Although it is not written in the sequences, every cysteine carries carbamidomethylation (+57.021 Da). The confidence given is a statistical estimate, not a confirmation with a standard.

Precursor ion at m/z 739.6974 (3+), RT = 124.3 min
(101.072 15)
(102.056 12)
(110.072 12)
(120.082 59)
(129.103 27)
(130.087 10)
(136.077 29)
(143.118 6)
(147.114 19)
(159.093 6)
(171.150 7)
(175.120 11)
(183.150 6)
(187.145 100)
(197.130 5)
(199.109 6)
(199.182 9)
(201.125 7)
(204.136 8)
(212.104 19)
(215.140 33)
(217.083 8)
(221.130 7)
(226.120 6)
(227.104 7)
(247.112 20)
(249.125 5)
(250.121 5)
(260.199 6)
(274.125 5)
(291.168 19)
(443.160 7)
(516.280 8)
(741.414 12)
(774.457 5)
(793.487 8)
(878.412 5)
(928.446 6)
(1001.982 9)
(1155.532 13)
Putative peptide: TIFTDELNKGPSFDDFVSGK
Conf.: strong
Next best: none in contention
Calculated monoisotopic mass: 2216.0637 Da
Share of listed intensity explained: 60%
Bond coverage: 6 of 19
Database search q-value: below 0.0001
Taxon: Candida albicans
Order not shown by the fragments: T1-I2, T4-K9, G10-V17
Fragment assignments: a2 at 187.15 | Imm-F at 120.08 | b2 at 215.14 | y1-H2O at 129.10 | y3 at 291.17 | y1 at 147.11 | y11 at 1155.53 | Imm-E at 102.06 | y1-NH3 at 130.09 | y18++ at 1001.98 | int(TD) at 217.08 | y2 at 204.14 | int(FT-CO) at 221.13 | y17++ at 928.45 | b2-H2O at 197.13 | int(FT) at 249.13

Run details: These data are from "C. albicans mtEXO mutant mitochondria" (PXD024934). Origin (species): Candida albicans. Sample conditions: material: isolated mitochondria; extract: FASP trypsin digest. Protease: trypsin. Acquired on LTQ Orbitrap Elite with HCD.